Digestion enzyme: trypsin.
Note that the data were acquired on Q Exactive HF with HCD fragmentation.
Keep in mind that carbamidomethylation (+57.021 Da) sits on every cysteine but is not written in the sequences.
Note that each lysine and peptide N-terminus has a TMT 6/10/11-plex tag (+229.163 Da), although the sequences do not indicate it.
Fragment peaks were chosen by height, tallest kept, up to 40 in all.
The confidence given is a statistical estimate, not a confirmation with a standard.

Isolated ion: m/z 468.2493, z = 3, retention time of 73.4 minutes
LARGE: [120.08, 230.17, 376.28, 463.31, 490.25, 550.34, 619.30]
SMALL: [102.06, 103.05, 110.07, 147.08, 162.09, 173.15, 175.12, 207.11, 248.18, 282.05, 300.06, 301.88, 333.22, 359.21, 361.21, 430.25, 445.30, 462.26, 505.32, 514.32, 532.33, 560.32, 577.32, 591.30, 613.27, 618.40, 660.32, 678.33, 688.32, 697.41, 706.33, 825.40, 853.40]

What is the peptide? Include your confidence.
#1 MEESFSSK, probability 0.99

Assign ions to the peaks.
y1 (376.28), y2 (463.31), y3 (550.34), y4 (697.41), b1 (361.21), b2 (490.25), b3 (619.30), b4 (706.33), b5 (853.40), y2-18 (445.30), y3-18 (532.33), b4-18 (688.32), a1 (333.22), a2 (462.26), a3 (591.30), a4 (678.33), a5 (825.40), immonium E (102.06), immonium F (120.08), whole tag (230.17)

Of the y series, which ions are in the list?
y1, y2, y3 and y4.

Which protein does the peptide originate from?
Lamina-associated polypeptide 2, isoforms beta/delta/epsilon/gamma (Tmpo, Q61029), residues 381 to 388.

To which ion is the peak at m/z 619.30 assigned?
That's b3 at m/z 619.30, in other words the first 3 residues (MEE), charge 1+.